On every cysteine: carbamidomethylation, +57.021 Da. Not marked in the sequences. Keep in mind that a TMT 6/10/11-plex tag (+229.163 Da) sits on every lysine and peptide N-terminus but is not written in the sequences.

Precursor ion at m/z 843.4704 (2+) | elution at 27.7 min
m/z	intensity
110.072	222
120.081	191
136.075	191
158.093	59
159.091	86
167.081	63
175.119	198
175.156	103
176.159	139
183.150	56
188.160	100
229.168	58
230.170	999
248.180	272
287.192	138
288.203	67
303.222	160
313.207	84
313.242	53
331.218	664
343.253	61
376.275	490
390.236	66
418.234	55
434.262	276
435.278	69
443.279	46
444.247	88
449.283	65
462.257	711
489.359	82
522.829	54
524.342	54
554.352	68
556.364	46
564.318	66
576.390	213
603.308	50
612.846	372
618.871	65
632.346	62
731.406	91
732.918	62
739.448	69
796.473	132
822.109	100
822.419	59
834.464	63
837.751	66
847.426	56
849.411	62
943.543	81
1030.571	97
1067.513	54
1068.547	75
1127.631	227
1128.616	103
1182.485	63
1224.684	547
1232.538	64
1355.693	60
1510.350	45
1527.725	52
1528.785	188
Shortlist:
1. TMPPSFGYSLK: 99%
PTMs: only the fixed ones | Chemical formula: C73[13C]8H126N14[15N]2O20S | Error: -0.1 ppm | Bond coverage: 10 of 10 | From protein: Integrin alpha-V (ITGAV, P26008) | Position in protein: 417-427 | Taxon: Gallus gallus | Order not fixed by the main ion series: none
Identified fragments:
y1 +K	376.275
y2 +L	489.359
y3 +S	576.390
y4 +Y	739.448
y5 +G	796.473
y6 +F	943.543
y7 +S	1030.571
y8 +P	1127.631
y8^2+	564.318
y9 +P	1224.684
y9^2+	612.846
b1 +T	331.218
b2 +M	462.257
b2-18	444.247
a1	303.222
a2	434.262
precursor-18^2+	834.464
imm F	120.081
imm Y	136.075
tag ion	230.170

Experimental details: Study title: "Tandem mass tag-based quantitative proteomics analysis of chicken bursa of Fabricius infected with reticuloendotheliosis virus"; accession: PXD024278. Organism: Gallus gallus. The sample: strain: specific-pathogen-free chicken; material: bursa of Fabricius; fraction: 5. The proteins were cleaved with trypsin. The peptide ions were fragmented by HCD; the mass spectrometer was Q Exactive Plus.